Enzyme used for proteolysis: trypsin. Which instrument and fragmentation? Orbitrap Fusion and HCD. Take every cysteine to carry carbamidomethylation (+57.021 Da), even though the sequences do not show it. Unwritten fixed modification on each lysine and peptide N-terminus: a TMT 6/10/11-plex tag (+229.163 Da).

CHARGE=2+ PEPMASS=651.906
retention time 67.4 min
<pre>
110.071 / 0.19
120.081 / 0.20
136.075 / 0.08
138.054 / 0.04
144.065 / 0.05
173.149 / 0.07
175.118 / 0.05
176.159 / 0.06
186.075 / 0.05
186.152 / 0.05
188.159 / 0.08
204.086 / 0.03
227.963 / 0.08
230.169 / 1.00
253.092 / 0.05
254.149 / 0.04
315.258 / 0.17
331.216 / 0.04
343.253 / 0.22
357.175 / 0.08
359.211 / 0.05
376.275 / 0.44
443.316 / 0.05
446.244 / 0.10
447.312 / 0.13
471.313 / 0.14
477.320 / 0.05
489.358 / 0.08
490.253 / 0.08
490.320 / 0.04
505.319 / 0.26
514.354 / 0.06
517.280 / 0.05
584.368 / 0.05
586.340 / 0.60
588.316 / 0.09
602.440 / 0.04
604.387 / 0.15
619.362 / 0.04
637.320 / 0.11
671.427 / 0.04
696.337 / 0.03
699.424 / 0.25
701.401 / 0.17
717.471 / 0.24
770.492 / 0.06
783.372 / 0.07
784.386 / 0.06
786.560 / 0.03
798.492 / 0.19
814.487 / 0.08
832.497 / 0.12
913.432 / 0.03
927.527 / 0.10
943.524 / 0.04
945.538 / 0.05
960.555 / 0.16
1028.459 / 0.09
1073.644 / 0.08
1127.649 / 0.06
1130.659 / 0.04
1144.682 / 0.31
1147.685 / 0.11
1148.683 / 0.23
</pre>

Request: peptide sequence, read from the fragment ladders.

The precursor's neutral mass is 1301.797 Da, given m/z 651.906 and charge 2+.

y ladder, starting at 19.018 for water plus a proton, read from the C-terminus:
y1 376.275: +357.257 = K(+229.16)
y2 505.319: +129.044 = E
y3 604.387: +99.068 = V
y4 717.471: +113.084 = L/I
y5 832.497: +115.026 = D
y6 960.555: +128.058 = Q
Last y -> MH+ (whole peptide): 342.25 = L/I with the terminal +229.16

b-ion series, N-terminus onward, starting at 1.007 (a proton):
b1 343.253: +342.246 = L/I with the terminal +229.16
b2 471.313: +128.060 = Q
b3 586.340: +115.027 = D
b4 699.424: +113.084 = L/I
b5 798.492: +99.068 = V
b6 927.527: +129.035 = E
From the final b ion to the full peptide (MH+, water subtracted): 357.27 = K(+229.16)

The match is LQDLVEK (calculated mass 1301.796 Da). These steps cannot tell L from I.

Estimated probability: 99%
Assignments:
whole tag 230.17
b3 586.34
y1 376.28
y2 505.32
b4 699.42
y4 717.47
b1 343.25
b5 798.49
a1 315.26
y6 960.56
y3 604.39
b2 471.31
y5 832.50
b6 927.53
y5-H2O 814.49
int QDL 357.18
a5 770.49
a2 443.32
y6-NH3 943.52
a4 671.43